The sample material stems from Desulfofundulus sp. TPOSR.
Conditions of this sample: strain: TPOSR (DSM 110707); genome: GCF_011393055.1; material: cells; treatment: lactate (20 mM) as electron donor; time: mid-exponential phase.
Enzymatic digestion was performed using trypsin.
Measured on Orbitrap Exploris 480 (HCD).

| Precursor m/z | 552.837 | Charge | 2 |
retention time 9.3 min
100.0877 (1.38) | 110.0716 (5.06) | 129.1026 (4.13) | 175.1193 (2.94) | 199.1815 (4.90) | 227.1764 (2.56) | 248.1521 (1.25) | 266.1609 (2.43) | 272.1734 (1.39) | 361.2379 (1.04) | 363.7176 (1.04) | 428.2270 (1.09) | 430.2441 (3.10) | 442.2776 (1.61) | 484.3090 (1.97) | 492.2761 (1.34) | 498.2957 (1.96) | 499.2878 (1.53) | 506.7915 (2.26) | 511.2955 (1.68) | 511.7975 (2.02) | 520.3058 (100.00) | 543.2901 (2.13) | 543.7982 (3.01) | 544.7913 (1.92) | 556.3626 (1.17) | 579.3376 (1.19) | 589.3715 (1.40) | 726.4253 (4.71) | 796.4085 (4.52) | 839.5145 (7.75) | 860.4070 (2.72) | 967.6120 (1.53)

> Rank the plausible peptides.
HKIHSIITR (prob. 99%)

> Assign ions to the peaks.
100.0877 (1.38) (?) | 110.0716 (5.06) (immonium H) | 129.1026 (4.13) (?) | 175.1193 (2.94) (y1) | 199.1815 (4.90) (?) | 227.1764 (2.56) (?) | 248.1521 (1.25) (b2-H2O) | 266.1609 (2.43) (b2) | 272.1734 (1.39) (?) | 361.2379 (1.04) (b3-H2O) | 363.7176 (1.04) (y6 2+) | 428.2270 (1.09) (?) | 430.2441 (3.10) (?) | 442.2776 (1.61) (?) | 484.3090 (1.97) (y8 2+) | 492.2761 (1.34) (?) | 498.2957 (1.96) (b4-H2O) | 499.2878 (1.53) (?) | 506.7915 (2.26) (?) | 511.2955 (1.68) (?) | 511.7975 (2.02) (?) | 520.3058 (100.00) (?) | 543.2901 (2.13) (?) | 543.7982 (3.01) (?) | 544.7913 (1.92) (?) | 556.3626 (1.17) (?) | 579.3376 (1.19) (?) | 589.3715 (1.40) (y5) | 726.4253 (4.71) (y6) | 796.4085 (4.52) (?) | 839.5145 (7.75) (y7) | 860.4070 (2.72) (?) | 967.6120 (1.53) (y8)